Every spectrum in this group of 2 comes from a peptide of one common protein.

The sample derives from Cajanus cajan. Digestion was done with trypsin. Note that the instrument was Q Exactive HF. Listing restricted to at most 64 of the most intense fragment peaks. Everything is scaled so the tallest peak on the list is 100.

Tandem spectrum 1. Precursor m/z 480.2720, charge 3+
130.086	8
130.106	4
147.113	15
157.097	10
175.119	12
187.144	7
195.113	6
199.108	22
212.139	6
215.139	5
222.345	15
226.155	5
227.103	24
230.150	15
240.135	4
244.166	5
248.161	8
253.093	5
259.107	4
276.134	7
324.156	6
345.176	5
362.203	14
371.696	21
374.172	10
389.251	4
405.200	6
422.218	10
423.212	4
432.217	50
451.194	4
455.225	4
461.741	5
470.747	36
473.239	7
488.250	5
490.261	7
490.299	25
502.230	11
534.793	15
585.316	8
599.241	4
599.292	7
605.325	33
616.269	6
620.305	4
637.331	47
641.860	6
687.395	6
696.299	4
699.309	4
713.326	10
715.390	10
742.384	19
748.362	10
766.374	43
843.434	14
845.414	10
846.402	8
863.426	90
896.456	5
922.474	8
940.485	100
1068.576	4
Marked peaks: 175.119 y1 +R, 389.251 y3 +TI, 490.299 y4 +T, 605.325 y5 +D, 742.384 y6 +H, 371.696 y6++, 843.434 y7 +T, 422.218 y7++, 940.485 y8 +P, 470.747 y8++, 1068.576 y9 +K, 534.793 y9++, 585.316 y10++ +T, 641.860 y11++ +L, 157.097 b2 +GV, 922.474 y8-H2O, 461.741 y8-H2O++, 451.194 internal PTHD
Best match: GVLTKPTHDTTIR - 0.99

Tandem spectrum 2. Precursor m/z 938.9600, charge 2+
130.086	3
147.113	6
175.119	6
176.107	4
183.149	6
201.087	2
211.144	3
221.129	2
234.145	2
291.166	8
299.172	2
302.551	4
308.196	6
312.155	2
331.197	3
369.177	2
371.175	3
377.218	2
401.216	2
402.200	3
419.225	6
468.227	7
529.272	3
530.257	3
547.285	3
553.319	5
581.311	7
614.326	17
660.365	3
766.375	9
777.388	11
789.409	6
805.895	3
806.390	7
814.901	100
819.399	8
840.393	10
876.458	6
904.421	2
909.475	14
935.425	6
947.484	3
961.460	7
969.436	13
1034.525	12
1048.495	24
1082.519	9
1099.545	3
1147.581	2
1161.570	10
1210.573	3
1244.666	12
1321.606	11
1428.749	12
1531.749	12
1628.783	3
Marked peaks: 147.113 y1 +K, 234.145 y2 +S, 291.166 y3 +G, 419.225 y4 +Q, 547.285 y5 +Q, 660.365 y6 +I, 789.409 y7 +E, 961.460 y9 +GD, 1048.495 y10 +S, 1161.570 y11 +I, 1321.606 y12 +C[+57.0215], 1531.749 y14 +PL, 766.375 y14++, 1628.783 y15 +P, 814.901 y15++, 130.086 y1-NH3, 401.216 y4-H2O, 402.200 y4-NH3, 529.272 y5-H2O, 530.257 y5-NH3, 805.895 y15-H2O++, 806.390 y15-NH3++, 221.129 a2, 183.149 internal PL-CO, 211.144 internal PL, 308.196 internal PPL, 371.175 internal PLC[+57.0215], 468.227 internal PPLC[+57.0215], 581.311 internal PPLC[+57.0215]I
Best match: FTPPLC[+57.0215]ISGDEIQQGSK - 0.99

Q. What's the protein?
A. Ornithine aminotransferase (KK1_037542, A0A151RET5).

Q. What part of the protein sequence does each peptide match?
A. GVLTKPTHDTTIR (405-417), FTPPLCISGDEIQQGSK (418-434).

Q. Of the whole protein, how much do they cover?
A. They cover 30 of 472 residues (6%).